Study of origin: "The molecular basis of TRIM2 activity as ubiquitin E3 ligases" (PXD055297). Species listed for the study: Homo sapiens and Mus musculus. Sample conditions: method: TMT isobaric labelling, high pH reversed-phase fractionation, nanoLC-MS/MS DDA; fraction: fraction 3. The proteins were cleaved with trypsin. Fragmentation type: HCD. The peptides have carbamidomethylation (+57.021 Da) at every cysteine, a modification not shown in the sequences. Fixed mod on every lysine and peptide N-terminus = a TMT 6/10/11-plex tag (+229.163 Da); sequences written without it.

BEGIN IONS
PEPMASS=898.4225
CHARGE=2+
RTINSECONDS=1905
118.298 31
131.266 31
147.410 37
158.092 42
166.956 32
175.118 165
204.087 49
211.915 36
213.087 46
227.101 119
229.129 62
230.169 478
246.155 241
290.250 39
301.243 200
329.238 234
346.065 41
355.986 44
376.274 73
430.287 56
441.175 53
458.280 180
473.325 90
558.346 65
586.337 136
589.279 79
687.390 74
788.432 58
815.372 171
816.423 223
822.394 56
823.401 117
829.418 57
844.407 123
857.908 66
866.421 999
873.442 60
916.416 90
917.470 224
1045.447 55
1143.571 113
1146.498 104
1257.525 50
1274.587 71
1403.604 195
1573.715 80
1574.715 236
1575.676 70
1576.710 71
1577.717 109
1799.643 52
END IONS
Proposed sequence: VEQTETPEM[Oxidation]MEAR
Conf.: medium
Lower-ranked matches: VEQTETPEMM[Oxidation]EAR [very low]
Positional isomers that this scan does not fully resolve.
Precursor neutral mass: 1794.830 Da
Peak labels for the first candidate: 158.092 -> y1-NH3, 175.118 -> y1, 229.129 -> y2-NH3, 230.169 -> cleaved tag, 246.155 -> y2, 301.243 -> a1, 329.238 -> b1, 430.287 -> a2, 458.280 -> b2, 558.346 -> a3, 586.337 -> b3, 687.390 -> b4, 788.432 -> a5, 815.372 -> y7-CH4SO, 816.423 -> b5, 866.421 -> precursor-CH4SO++, 916.416 -> y8-CH4SO, 917.470 -> b6, 1143.571 -> b8, 1146.498 -> y10-CH4SO, 1403.604 -> y12-CH4SO